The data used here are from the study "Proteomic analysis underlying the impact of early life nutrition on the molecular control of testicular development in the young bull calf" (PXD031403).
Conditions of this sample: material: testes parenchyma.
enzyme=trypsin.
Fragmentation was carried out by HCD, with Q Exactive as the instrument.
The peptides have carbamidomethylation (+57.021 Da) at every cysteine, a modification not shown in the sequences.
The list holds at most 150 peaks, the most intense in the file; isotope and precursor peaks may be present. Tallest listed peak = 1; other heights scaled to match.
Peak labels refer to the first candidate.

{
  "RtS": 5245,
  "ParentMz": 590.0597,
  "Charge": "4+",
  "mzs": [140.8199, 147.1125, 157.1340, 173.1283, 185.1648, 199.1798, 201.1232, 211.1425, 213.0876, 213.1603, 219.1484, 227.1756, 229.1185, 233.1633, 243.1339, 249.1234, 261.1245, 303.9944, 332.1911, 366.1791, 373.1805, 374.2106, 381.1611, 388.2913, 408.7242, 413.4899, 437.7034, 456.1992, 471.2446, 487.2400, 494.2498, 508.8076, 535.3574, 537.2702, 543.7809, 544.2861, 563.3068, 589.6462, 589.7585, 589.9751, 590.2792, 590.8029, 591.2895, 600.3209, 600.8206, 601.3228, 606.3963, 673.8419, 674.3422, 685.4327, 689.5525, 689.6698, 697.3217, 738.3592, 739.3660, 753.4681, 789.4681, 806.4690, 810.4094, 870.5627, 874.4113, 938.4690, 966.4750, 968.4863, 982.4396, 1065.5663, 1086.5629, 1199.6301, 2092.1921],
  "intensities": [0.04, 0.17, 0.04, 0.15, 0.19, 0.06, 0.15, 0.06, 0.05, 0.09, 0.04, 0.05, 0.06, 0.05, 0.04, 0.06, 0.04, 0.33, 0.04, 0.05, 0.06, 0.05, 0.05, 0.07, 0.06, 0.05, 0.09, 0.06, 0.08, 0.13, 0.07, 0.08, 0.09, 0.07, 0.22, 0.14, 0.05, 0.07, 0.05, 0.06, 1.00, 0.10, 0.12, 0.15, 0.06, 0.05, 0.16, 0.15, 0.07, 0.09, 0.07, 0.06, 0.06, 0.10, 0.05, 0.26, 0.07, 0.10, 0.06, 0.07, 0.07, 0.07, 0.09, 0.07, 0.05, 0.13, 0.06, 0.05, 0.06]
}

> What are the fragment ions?
147.1125,y1
388.2913,y3
535.3574,y4
606.3963,y5
753.4681,y6
213.1603,b2
373.1805,b6++
249.1234,b6+++
487.2400,b8++
1086.5629,b9
543.7809,b9++
1199.6301,b10
600.3209,b10++
673.8419,b11++
738.3592,b12++
185.1648,a2
366.1791,int(EHV)
374.2106,int(LLM(+15.99))
544.2861,b9++ isotope
600.8206,b10++ isotope
601.3228,b10++ 2nd isotope
674.3422,b11++ isotope

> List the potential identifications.
VLHEEHVELLM(+15.99)EEFAFLKK (confident)